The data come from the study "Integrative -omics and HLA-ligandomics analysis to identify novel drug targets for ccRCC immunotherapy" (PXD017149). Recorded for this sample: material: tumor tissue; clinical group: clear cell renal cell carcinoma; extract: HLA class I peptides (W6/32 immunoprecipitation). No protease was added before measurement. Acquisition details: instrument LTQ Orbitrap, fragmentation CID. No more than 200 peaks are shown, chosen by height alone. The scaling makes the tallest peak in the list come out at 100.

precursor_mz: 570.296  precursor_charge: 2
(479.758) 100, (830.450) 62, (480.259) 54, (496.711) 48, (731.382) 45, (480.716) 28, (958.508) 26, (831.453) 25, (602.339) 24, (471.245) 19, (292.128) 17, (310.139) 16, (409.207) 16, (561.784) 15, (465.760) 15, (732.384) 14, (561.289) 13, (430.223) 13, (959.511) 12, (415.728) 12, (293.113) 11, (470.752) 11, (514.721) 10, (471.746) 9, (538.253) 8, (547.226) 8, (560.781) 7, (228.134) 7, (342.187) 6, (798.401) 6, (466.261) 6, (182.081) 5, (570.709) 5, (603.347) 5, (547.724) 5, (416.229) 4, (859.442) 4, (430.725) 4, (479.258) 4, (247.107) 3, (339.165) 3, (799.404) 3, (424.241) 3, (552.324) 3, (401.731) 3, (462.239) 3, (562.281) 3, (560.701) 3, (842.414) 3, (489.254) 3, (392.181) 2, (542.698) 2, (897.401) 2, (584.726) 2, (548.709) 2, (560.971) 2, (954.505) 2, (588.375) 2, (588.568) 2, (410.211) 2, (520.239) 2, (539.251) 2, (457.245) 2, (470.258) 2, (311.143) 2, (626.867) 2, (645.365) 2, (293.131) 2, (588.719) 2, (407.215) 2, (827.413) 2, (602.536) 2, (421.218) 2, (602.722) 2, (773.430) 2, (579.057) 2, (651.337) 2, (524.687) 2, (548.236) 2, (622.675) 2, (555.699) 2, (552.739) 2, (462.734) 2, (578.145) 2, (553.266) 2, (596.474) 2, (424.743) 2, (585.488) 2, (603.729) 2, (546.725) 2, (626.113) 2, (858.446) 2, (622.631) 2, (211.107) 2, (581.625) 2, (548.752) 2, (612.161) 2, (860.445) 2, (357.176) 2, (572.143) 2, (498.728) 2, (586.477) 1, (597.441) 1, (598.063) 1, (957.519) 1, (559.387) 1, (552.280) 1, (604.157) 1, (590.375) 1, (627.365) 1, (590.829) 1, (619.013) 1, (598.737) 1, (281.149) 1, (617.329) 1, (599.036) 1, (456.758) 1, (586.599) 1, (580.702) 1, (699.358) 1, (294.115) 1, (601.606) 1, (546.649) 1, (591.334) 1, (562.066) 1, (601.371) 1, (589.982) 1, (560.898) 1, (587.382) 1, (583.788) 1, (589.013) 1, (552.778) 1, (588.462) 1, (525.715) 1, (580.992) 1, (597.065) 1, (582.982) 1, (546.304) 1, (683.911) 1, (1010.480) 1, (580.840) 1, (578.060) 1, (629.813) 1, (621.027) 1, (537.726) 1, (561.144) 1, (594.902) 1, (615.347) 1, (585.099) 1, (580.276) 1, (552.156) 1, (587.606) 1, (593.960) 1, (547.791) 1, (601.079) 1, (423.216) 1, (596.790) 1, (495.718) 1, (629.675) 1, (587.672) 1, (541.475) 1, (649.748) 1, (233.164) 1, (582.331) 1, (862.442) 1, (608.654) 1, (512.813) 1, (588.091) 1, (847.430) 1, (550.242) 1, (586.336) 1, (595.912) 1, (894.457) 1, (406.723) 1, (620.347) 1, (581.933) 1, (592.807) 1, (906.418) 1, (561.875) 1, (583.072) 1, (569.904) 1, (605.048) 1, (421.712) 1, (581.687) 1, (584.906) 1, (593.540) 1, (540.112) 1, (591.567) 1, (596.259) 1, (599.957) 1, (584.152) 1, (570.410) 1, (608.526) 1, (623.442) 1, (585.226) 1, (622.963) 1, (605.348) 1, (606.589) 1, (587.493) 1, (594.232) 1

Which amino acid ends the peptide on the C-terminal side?
Tyrosine, symbol Y.

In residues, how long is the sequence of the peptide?
Its length is 9 residues.

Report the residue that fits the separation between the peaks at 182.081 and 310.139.
The match is glutamine (Q): gap 128.058, residue mass 128.059.

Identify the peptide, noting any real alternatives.
GQRFLEVQY
How sure: 0.99

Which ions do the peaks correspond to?
182.08	y1
228.13	VQ internal
292.13	y2-H2O
293.11	y2-NH3
293.13	y2-H2O iso1
294.12	y2-NH3 iso1
310.14	y2
311.14	y2 iso1
339.17	EVQ-H2O internal
342.19	b3
357.18	EVQ internal
392.18	y3-NH3
406.72	b7-H2O(2+)
407.22	b7-NH3(2+)
409.21	y3
410.21	y3 iso1
415.73	b7(2+)
416.23	b7(2+) iso1
470.26	LEVQ internal
470.75	b8-H2O(2+)
471.25	b4-H2O
479.76	b8(2+)
480.26	b8(2+) iso1
489.25	b4
520.24	y4-H2O
538.25	y4
539.25	y4 iso1
546.30	RFLE internal
561.29	precursor-H2O(2+)
561.78	precursor-NH3(2+)
562.28	precursor-NH3(2+) iso1
602.34	b5
603.35	b5 iso1
651.34	y5
731.38	b6
732.38	b6 iso1
798.40	y6
799.40	y6 iso1
830.45	b7
831.45	b7 iso1
954.51	y7
958.51	b8
959.51	b8 iso1

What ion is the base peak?
The signal at m/z 479.758 is annotated b8(2+): the first 8 residues (GQRFLEVQ), charge 2+.

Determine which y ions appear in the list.
y1, y2, y3, y4, y5, y6 and y7.

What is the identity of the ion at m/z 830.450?
The signal at m/z 830.450 corresponds to b7, namely the first 7 residues (GQRFLEV), charge 1+.